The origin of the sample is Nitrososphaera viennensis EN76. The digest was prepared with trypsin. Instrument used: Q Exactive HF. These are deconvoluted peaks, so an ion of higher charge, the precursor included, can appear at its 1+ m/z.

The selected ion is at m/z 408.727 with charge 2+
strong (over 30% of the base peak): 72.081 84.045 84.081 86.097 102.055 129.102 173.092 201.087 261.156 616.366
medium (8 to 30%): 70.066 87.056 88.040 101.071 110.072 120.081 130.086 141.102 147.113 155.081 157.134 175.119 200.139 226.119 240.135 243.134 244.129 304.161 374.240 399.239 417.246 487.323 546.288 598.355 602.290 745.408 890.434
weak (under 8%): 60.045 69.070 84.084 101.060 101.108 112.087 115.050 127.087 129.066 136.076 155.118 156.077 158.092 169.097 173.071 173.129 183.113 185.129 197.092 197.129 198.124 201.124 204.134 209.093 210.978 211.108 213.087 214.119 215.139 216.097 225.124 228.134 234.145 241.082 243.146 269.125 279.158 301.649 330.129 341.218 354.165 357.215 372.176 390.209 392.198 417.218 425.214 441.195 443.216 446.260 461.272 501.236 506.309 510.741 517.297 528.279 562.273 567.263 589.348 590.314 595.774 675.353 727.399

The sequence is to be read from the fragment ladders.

Since the precursor at m/z 408.727 has charge 2+, its neutral mass is 815.439 Da.

y series read C-terminus first; origin at water plus a proton (19.018):
y1 147.113: +128.095 = K
y2 261.156: +114.043 = N
y3 374.240: +113.084 = L/I
y4 487.323: +113.083 = L/I
y5 616.366: +129.043 = E
y6 745.408: +129.042 = E
Subtracting the last y ion from MH+: 71.04 = A

b series (read from the N-terminus; start 1.007, a proton):
b2 201.087: +200.080 = a gap (could be A + E, or C + P, in either order)
b3 330.129: +129.042 = E
b4 443.216: +113.087 = L/I
Last b -> MH+ - H2O (whole peptide): 355.22 = unidentified residues

The matched peptide reads AEELINK and has a calculated mass of 815.439 Da. Note that the steps do not separate L from I.

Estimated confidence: 99%
Peak assignments:
84.045 → E-H2O immonium
84.081 → K-NH3 immonium
86.097 → L/I immonium
87.056 → N immonium
101.108 → K immonium
102.055 → E immonium
129.102 → y1-H2O
130.086 → y1-NH3
147.113 → y1
173.092 → a2
201.087 → b2
243.146 → y2-H2O
244.129 → y2-NH3
261.156 → y2
330.129 → b3
341.218 → int LIN
354.165 → int EEL-H2O
357.215 → y3-NH3
372.176 → int EEL
374.240 → y3
443.216 → b4
487.323 → y4
598.355 → y5-H2O
616.366 → y5
727.399 → y6-H2O
745.408 → y6